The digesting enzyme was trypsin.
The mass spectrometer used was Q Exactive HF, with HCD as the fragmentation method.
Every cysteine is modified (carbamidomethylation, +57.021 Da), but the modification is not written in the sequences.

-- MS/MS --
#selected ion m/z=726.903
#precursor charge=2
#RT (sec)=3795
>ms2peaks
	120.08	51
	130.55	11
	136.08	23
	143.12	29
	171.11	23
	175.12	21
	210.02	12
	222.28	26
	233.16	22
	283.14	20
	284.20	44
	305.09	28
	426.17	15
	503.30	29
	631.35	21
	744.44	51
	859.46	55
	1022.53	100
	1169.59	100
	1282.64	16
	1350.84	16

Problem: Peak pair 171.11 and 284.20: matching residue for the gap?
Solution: The gap amounts to 113.09; the matching residue is leucine or isoleucine (L/I) at residue mass 113.08.

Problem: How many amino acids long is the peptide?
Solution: Residue count: 12.

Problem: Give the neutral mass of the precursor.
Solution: Using (m/z − 1.00728) × 2, the mass is 1451.791 Da.

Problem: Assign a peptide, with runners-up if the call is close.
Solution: GIIFYDLQSLQR
P(correct): 0.90

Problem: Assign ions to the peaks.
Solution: 120.08 [imm(F)]; 136.08 [imm(Y)]; 143.12 [a2]; 171.11 [b2]; 175.12 [y1]; 284.20 [b3]; 426.17 [internal-FYD]; 503.30 [y4]; 631.35 [y5]; 744.44 [y6]; 859.46 [y7]; 1022.53 [y8]; 1169.59 [y9]